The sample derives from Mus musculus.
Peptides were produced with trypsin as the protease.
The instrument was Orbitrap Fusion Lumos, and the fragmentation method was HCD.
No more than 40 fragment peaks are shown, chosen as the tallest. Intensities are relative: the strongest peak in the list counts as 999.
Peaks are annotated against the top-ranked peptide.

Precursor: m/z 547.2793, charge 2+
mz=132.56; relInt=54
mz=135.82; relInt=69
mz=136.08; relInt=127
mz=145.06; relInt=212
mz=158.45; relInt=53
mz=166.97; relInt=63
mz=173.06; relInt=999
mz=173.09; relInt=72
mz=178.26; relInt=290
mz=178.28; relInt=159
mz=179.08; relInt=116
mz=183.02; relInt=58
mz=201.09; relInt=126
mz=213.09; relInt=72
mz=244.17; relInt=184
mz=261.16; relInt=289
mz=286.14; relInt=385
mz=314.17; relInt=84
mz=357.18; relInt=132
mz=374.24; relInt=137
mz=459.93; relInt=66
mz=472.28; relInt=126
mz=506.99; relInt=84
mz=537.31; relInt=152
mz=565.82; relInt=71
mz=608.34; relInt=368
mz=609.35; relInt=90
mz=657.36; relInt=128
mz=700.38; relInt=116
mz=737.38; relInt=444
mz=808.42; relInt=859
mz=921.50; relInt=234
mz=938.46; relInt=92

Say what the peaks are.
mz,ion
261.16,y(3) +GGK
374.24,y(4) +L
537.31,y(5) +Y
608.34,y(6) +A
737.38,y(7) +E
808.42,y(8) +A
921.50,y(9) +I
173.06,b(1) +(carb)-E
286.14,b(2) +I
357.18,b(3) +A
145.06,a(1)
173.09,internal AE-CO
201.09,internal AE
314.17,internal IAE
136.08,imm(Y)

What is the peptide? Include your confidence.
(carb)-EIAEAYLGGK
P(correct): 0.90

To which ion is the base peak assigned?
The ion observed at m/z 173.06 is b(1). It represents the first residue (E), charge 1+.

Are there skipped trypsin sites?
The peptide contains none.

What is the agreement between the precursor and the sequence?
Calculation gives m/z 547.2798, hence an error of -1.0 ppm.